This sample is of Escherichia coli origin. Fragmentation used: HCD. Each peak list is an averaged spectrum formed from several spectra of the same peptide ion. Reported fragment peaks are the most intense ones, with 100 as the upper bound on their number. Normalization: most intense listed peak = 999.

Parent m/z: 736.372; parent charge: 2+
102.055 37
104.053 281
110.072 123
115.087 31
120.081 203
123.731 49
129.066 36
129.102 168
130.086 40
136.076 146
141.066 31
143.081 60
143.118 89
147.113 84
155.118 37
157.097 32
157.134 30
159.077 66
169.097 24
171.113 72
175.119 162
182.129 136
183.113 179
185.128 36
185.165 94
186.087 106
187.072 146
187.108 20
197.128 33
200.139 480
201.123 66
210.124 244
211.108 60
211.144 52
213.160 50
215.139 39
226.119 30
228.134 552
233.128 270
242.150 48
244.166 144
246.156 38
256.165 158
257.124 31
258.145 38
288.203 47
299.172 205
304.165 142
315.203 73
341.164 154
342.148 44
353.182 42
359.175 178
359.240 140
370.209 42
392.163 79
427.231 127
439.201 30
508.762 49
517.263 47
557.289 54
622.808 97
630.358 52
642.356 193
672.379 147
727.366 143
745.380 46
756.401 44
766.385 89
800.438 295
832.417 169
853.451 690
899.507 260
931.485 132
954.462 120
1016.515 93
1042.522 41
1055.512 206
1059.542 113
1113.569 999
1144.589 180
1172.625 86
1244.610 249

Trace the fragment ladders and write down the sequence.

Precursor at m/z 736.372 and 2+, hence neutral mass 1470.729 Da.

y ladder, read from the C-terminal end, beginning with water plus a proton (19.018):
y1 175.119: +156.101 = R
y2 246.156: +71.037 = A
y3 359.240: +113.084 = L/I
y(n) 642.356: +283.116 = a gap that fits P + W (order open)
y(n) 756.401: +114.045 = N
y(n) 853.451: +97.050 = P
y(n) 1016.515: +163.064 = Y
y(n) 1113.569: +97.054 = P
y(n) 1244.610: +131.041 = M
Last y ion to MH+: 227.13 = a gap that fits A + R, or L/I + N, or Q + V (order open)

Here is the b series, read from the N-terminus and starting from a proton (1.007):
b2 228.134: +227.127 = a gap that fits A + R, or L/I + N, or Q + V (order open)
b3 359.175: +131.041 = M

Combined: [227.127 Da]MPYPN[283.116 Da]LAR. These steps give only the mass of each gap. Leu and Ile weigh the same, so both are written L.

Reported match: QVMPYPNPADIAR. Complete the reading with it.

QV accounts for the 227.127 gap (calc. 227.127).
PAD accounts for the 283.116 gap (calc. 283.117).
Peptide mass: 1470.729 Da (calculated).

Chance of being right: 99%
Matched peaks: 104.053 (imm. M) | 136.076 (imm. Y) | 157.134 (internal IA-CO) | 159.077 (internal AD-CO) | 169.097 (internal PA) | 175.119 (y1) | 185.128 (internal IA) | 187.072 (internal AD) | 200.139 (a2) | 210.124 (b2-H2O) | 211.108 (b2-NH3) | 228.134 (b2) | 246.156 (y2) | 341.164 (b3-H2O) | 342.148 (b3-NH3) | 359.175 (b3) | 359.240 (y3) | 392.163 (internal MPY) | 427.231 (y8^2+) | 439.201 (b4-NH3) | 508.762 (y9^2+) | 557.289 (y10^2+) | 622.808 (y11^2+) | 642.356 (y6) | 727.366 (parent-H2O^2+) | 756.401 (y7) | 853.451 (y8) | 1016.515 (y9) | 1113.569 (y10) | 1244.610 (y11)